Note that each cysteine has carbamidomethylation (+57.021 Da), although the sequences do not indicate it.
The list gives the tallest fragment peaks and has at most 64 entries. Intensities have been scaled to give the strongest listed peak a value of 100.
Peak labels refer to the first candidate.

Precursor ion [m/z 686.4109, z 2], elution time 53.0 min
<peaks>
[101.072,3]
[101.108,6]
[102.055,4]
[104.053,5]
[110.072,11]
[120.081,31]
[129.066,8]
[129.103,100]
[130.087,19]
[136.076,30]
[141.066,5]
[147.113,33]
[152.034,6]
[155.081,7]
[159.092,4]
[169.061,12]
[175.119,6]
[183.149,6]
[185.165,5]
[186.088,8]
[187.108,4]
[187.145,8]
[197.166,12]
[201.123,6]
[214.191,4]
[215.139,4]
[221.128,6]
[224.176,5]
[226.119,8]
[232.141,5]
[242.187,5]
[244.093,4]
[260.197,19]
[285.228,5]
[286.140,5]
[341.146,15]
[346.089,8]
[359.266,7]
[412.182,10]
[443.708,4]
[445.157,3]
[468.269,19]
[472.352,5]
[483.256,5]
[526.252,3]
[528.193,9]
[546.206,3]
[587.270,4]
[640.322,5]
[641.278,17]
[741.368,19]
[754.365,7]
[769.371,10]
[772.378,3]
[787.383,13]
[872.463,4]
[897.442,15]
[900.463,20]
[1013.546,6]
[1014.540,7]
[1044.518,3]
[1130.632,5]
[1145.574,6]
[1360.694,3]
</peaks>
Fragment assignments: y1 +K (147.113) | y2 +L (260.197) | y3 +V (359.266) | y4 +L (472.352) | y10 (1130.632) | b2 +KI (242.187) | b5 +DDD (587.270) | b7 +VT (787.383) | b8 +I (900.463) | b9 +L (1013.546) | y1-H2O (129.103) | y1-NH3 (130.087) | b2-H2O (224.176) | b7-H2O (769.371) | a1 (101.108) | a2 (214.191) | int DDD (346.089) | int DDDV (445.157)
Best hit: KIDDDVTILVLK (prob. 0.99)
Modified residues: none
Precursor error: +3.8 ppm
Matched intensity: 42%
Cleavages seen: 7 of 11
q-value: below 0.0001
Source protein: PPM-type phosphatase domain-containing protein (HMPREF9195_01703, A0AA87NQ92)
Location: 695-706
Measured neutral mass: 1370.807 Da
Residues the ladder does not order: K1-I2, V6-T7
Likely interfering peptide: GQPGADAVTLTFGVTGDVHGR (3+, m/z 685.68): y1 (175.119) | b2 (186.088) | y2 (232.141) | y4 (468.269) | y6 (640.322) | y7 (741.368) | y10 (1044.518) | y11 (1145.574)

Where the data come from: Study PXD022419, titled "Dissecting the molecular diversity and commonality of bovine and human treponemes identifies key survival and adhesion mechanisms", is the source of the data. Experimental condition: material: cell pellet. Proteolysis: trypsin. The mass spectrometer was Q Exactive.